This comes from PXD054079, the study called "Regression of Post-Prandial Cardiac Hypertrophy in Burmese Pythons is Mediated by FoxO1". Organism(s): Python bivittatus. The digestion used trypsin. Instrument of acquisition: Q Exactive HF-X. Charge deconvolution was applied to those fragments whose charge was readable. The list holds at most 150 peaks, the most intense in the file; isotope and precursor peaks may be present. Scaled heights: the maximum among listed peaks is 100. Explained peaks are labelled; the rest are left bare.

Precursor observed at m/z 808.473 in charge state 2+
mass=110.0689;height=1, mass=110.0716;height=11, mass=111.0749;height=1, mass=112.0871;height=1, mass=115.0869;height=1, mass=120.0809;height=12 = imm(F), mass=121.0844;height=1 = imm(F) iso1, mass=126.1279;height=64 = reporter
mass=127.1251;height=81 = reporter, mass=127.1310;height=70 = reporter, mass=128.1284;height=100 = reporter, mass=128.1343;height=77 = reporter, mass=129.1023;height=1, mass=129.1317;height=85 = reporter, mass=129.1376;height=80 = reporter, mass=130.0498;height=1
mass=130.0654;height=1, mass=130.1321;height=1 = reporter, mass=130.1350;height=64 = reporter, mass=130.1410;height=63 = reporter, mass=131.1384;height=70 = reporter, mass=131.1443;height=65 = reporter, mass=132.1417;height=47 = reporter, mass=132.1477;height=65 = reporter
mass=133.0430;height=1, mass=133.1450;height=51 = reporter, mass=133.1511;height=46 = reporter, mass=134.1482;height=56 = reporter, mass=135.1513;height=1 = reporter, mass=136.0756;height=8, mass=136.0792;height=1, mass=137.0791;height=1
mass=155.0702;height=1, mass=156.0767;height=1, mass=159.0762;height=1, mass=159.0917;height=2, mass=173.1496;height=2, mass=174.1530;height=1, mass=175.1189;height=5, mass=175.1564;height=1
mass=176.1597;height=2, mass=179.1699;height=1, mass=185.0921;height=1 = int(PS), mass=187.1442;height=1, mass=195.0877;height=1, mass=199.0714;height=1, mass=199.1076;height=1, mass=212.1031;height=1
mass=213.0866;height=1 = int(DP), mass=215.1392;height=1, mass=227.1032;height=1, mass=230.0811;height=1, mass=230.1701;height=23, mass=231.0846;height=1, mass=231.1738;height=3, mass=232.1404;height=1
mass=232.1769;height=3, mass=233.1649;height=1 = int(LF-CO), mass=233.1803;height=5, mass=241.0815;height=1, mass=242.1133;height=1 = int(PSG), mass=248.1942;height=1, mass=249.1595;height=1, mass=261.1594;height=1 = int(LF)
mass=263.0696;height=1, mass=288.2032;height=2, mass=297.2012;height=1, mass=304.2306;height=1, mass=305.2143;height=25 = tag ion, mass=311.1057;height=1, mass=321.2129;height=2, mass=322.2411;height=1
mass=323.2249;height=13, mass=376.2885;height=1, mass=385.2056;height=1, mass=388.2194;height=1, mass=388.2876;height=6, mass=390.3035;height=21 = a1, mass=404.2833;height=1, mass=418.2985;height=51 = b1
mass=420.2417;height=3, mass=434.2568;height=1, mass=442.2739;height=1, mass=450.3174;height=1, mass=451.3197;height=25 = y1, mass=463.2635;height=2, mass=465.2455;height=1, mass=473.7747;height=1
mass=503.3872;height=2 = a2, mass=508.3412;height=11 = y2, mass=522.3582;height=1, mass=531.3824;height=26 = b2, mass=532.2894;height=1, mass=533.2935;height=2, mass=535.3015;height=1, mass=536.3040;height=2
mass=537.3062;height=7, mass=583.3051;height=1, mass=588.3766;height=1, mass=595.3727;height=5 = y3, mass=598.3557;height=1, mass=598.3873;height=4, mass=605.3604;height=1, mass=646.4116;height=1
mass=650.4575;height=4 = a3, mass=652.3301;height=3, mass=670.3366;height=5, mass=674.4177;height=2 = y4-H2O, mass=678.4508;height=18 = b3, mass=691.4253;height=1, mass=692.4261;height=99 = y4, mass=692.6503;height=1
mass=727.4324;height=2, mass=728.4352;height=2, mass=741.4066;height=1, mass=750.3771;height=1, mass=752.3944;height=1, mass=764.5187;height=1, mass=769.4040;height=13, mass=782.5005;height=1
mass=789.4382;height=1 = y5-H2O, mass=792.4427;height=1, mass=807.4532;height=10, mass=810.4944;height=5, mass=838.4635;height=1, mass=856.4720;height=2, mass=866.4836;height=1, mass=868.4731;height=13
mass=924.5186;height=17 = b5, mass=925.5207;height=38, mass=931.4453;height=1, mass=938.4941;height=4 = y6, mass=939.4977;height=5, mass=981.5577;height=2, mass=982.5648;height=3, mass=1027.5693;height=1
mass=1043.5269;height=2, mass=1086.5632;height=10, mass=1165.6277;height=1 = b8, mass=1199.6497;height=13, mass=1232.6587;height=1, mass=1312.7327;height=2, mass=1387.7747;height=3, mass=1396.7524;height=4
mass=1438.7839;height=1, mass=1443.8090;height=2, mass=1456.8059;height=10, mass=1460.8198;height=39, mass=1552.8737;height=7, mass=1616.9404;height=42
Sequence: (+304.21)-ILFMDPSGK(+304.21)
Match confidence: very high, 99%
Modified residues: a TMTpro tag on the N-terminus and a TMTpro tag on K9
Molecular formula: C62[13C]14H124N12[15N]4O19S
Intensity explained: 78%
Bond coverage: 7 of 8
Protein: Thioredoxin domain-containing protein 12 (TXNDC12, A0A9F5IPQ4)
Protein's organism: Python bivittatus
Order taken from the database: M4-D5